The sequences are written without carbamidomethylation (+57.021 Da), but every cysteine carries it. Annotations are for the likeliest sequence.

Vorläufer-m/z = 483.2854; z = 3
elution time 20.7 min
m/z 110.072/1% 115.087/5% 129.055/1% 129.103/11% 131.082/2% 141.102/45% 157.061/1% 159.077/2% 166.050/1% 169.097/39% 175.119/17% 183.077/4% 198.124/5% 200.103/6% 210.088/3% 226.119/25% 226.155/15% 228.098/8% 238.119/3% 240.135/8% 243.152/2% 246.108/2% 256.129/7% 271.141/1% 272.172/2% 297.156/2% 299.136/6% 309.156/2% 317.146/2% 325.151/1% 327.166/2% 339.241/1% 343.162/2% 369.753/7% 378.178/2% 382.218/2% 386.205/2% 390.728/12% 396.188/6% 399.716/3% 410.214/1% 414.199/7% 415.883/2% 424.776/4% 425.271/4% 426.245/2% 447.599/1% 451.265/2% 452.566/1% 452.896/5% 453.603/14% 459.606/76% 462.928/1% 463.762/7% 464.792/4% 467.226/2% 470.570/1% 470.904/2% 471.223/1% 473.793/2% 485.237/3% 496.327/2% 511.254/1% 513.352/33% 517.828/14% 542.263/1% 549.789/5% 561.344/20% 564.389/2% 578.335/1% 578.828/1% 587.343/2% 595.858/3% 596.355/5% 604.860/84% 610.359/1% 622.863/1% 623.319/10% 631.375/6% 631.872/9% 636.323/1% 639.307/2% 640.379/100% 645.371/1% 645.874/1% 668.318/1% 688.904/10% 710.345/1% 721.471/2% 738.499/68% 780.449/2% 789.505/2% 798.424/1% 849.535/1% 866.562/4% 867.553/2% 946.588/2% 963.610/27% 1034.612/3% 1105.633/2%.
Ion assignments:
175.119 y1
513.352 y4
738.499 y6
369.753 y6²⁺
866.562 y7
963.610 y8
517.828 y9²⁺
561.344 y10²⁺
604.860 y11²⁺
640.379 y12²⁺
688.904 y13²⁺
459.606 y13³⁺
169.097 b2
240.135 b3
327.166 b4
414.199 b5
485.237 b6
710.345 b8
496.327 y4-NH3
721.471 y6-NH3
849.535 y7-NH3
425.271 y7-NH3²⁺
946.588 y8-NH3
473.793 y8-NH3²⁺
595.858 y11-H2O²⁺
631.375 y12-H2O²⁺
309.156 b4-H2O
396.188 b5-H2O
467.226 b6-H2O
141.102 a2
386.205 a5
131.082 internal AS-CO
159.077 internal AS
198.124 internal PQ-CO
226.119 internal PQ
226.155 internal PK
228.098 internal ASS-H2O
238.119 internal PAS-H2O
246.108 internal ASS
256.129 internal PAS
297.156 internal APQ
317.146 internal ASSA
339.241 internal KPL
343.162 internal PASS
451.265 internal PQPK
511.254 internal PASSAP
564.389 internal PKPLK
631.872 y12-H2O²⁺ 13C
Matches:
* APASSAPQPKPLKR (high)
Chemical formula: C64H110N20O18 | Explained intensity: 81% | Organism: Homo sapiens | Neutral mass: 1446.834 Da | Order not fixed by the main ion series: P9-K10, P11-K13

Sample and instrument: The material is from Homo sapiens. Proteolysis: trypsin. Ions fragmented via HCD.